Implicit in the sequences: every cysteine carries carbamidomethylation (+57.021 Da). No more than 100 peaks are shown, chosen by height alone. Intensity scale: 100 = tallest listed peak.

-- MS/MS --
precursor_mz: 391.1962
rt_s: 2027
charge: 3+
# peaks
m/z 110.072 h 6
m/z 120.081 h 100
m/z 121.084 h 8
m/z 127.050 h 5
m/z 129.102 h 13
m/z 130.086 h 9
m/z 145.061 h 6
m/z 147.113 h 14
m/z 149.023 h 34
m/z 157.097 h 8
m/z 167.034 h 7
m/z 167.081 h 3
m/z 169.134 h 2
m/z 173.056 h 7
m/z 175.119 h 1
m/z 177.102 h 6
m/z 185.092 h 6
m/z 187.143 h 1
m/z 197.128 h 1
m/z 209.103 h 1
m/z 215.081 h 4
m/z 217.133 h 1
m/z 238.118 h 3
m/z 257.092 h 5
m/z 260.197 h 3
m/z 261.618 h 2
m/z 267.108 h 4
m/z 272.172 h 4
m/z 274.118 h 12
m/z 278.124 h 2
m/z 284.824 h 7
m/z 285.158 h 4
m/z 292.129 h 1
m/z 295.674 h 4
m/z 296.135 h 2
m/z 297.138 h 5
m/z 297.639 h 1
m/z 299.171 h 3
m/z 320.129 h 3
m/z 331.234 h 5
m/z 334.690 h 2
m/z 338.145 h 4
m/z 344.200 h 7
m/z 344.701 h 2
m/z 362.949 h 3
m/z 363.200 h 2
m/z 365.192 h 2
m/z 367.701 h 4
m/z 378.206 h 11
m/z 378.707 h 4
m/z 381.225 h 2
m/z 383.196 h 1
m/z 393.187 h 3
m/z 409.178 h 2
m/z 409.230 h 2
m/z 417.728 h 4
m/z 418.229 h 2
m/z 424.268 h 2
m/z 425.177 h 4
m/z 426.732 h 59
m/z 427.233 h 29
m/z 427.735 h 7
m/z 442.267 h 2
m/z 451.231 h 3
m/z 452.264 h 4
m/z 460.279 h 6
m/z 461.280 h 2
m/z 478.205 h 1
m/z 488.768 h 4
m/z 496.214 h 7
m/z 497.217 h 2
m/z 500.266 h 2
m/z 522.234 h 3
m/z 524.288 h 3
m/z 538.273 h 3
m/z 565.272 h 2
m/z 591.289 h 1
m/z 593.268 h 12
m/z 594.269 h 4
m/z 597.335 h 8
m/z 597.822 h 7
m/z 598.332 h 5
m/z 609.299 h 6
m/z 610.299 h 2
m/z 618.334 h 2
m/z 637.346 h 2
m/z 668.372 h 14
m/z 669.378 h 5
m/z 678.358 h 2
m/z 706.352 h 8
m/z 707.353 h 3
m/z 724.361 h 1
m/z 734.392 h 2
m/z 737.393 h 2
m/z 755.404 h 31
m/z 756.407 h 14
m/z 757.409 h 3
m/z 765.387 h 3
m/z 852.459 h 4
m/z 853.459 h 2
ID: N[+0.9840]GFPSAHEALK
Confidence: 0.99
Could also be: none close
Mods: deamidation on N1
Formula: C52H78N14O17
Protein's organism: Homo sapiens
Interpreted peaks: 110.072 = imm H, 120.081 = imm F, 121.084 = imm F isotope, 129.102 = y1-18, 130.086 = y1-17, 145.061 = a2, 147.113 = y1, 157.097 = int. PS-28, 167.081 = int. PS-18, 173.056 = b2, 185.092 = int. PS, 209.103 = int. AH, 260.197 = y2, 267.108 = int. HE, 278.124 = int. SAH-18, 284.824 = y8^3+, 285.158 = y8^3+ isotope, 292.129 = a3, 296.135 = int. SAH, 299.171 = y5^2+, 331.234 = y3, 334.690 = y6^2+, 338.145 = int. AHE, 378.206 = y7^2+, 378.707 = y7^2+ isotope, 393.187 = int. PSAH, 417.728 = y8-18^2+, 418.229 = y8-18^2+ isotope, 425.177 = int. SAHE, 426.732 = y8^2+, 427.233 = y8^2+ isotope, 427.735 = y8^2+ 2nd isotope, 442.267 = y4-18, 451.231 = int. HEAL, 460.279 = y4, 461.280 = y4 isotope, 500.266 = y9^2+, 522.234 = int. PSAHE, 593.268 = int. PSAHEA, 594.269 = int. PSAHEA isotope, 597.335 = y5, 668.372 = y6, 669.378 = y6 isotope, 737.393 = y7-18, 755.404 = y7, 756.407 = y7 isotope, 757.409 = y7 2nd isotope, 852.459 = y8, 853.459 = y8 isotope

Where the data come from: Sample species: Homo sapiens. The spectra were recorded with HCD fragmentation.